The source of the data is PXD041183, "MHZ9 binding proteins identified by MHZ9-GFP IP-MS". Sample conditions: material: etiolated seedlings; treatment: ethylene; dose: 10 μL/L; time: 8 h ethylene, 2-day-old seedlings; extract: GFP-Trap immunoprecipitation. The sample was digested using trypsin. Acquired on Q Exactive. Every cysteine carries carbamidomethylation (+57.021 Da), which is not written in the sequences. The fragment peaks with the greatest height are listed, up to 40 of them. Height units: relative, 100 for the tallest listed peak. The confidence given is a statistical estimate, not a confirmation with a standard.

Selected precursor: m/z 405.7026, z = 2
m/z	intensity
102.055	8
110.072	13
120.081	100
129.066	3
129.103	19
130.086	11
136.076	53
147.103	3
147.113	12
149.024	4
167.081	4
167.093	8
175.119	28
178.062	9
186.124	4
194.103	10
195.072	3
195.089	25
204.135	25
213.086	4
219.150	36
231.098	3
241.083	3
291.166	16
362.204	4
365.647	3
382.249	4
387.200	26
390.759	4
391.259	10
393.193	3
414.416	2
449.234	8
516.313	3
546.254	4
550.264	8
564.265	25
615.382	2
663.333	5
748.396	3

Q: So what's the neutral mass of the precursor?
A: 809.391 Da [(m/z − 1.00728) × 2].

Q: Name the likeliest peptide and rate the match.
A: FVDSASGK [high]

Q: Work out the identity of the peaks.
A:
120.08 imm. F
129.10 y1-H2O
130.09 y1-NH3
147.11 y1
186.12 y2-H2O
204.14 y2
219.15 a2
291.17 y3
362.20 y4
449.23 y5
546.25 y6-H2O
564.27 y6
663.33 y7

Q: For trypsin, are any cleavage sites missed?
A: No site was missed.

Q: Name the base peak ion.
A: The peak at m/z 120.081 is the ion imm. F, which here means the immonium ion of phenylalanine.

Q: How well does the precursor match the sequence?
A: By calculation the m/z is 405.7032, which means an error of -1.6 ppm.

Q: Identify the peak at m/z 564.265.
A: The peak at m/z 564.265 comes from y6, that is, the last 6 residues (DSASGK), charge 1+.